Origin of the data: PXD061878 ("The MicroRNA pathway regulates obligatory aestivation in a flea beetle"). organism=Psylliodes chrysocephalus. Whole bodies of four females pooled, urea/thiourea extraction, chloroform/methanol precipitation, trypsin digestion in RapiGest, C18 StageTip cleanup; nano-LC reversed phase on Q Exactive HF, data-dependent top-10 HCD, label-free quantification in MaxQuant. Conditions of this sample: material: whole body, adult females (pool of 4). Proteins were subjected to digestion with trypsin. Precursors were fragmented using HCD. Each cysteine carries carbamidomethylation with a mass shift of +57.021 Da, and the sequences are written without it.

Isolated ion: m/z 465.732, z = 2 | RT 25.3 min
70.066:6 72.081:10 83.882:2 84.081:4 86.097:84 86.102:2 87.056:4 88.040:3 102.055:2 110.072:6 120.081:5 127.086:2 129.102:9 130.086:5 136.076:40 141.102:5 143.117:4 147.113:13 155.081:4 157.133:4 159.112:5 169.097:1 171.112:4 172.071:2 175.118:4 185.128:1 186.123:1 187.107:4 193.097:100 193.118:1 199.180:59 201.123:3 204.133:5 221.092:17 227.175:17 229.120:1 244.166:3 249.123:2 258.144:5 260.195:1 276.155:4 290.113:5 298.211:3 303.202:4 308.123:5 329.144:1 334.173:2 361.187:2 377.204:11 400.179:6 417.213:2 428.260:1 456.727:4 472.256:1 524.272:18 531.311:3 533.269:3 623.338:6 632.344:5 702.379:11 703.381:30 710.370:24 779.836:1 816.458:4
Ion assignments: 147.113 [y1], 276.155 [y2], 377.204 [y3], 524.272 [y4], 623.338 [y5], 710.370 [y6], 221.092 [b2], 308.123 [b3], 129.102 [y1-H2O], 130.086 [y1-NH3], 258.144 [y2-H2O], 290.113 [b3-H2O], 193.097 [a2], 456.727 [precursor-H2O^2], 159.112 [internal SV-CO], 169.097 [internal SV-H2O], 187.107 [internal SV], 249.123 [internal FT], 72.081 [imm(V)], 84.081 [imm(K-NH3)], 102.055 [imm(E)], 120.081 [imm(F)], 136.076 [imm(Y)]
Possible peptides: {"GYSVFTEK": "high"}
Mods: none | Molecular formula: C43H63N9O14 | Share of listed intensity explained: 49% | Bond coverage: 6 of 7 | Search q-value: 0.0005 | Precursor neutral mass: 929.449 Da | Order not fixed by the main ion series: G1-Y2